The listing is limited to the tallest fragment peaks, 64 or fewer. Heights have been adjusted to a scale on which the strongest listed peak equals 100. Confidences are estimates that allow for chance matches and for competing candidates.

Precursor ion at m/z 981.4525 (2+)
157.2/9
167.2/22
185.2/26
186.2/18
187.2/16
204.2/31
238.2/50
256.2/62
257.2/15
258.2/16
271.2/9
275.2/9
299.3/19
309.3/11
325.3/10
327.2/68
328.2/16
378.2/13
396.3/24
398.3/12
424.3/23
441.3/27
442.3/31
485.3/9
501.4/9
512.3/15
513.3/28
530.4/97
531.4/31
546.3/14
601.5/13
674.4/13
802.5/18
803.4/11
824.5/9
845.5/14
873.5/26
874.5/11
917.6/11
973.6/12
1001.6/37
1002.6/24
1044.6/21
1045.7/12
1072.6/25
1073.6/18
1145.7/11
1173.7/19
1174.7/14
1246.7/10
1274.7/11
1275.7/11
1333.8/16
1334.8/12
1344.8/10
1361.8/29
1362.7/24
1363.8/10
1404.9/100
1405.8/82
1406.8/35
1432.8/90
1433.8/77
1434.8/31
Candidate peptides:
- MREEQQAQATTSAPSAANA, probability 0.99
Modified residues: none
Elemental formula: C77H128N26O32S
Precursor error: -0.2 ppm
Intensity explained: 48%
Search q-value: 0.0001
Protein: 60S ribosomal protein L3 (LOC552445, A0A7M7TG21)
Location: 397-415
Order not fixed by the main ion series: M1-E4, A9-T10, P14-A16, N18-A19
Marked peaks: 204.2 = y2; 258.2 = y3-NH3; 271.2 = b2-NH3; 275.2 = y3; 512.3 = y6-H2O; 513.3 = y6-NH3; 530.4 = y6; 531.4 = y6 M+1; 546.3 = b4; 601.5 = y7; 674.4 = b5; 802.5 = b6; 803.4 = b6 M+1; 845.5 = a7; 873.5 = b7; 874.5 = b7 M+1; 973.6 = a8; 1001.6 = b8; 1002.6 = b8 M+1; 1044.6 = a9; 1072.6 = b9 or y12-NH3; 1173.7 = b10; 1174.7 = b10 M+1; 1246.7 = a11; 1274.7 = b11; 1275.7 = b11 M+1; 1344.8 = b12-NH3; 1361.8 = b12; 1362.7 = b12 M+1; 1432.8 = b13; 1433.8 = b13 M+1

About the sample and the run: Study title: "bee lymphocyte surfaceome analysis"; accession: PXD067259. Species sampled: Apis mellifera. Recorded for this sample: material: hemocytes; extract: cell-surface tryptic shaving peptides. Digestion enzyme: trypsin. Mass spectrometer Orbitrap Exploris 240, fragmentation HCD. Fragments were measured at unit resolution, so match them within 0.5 m/z.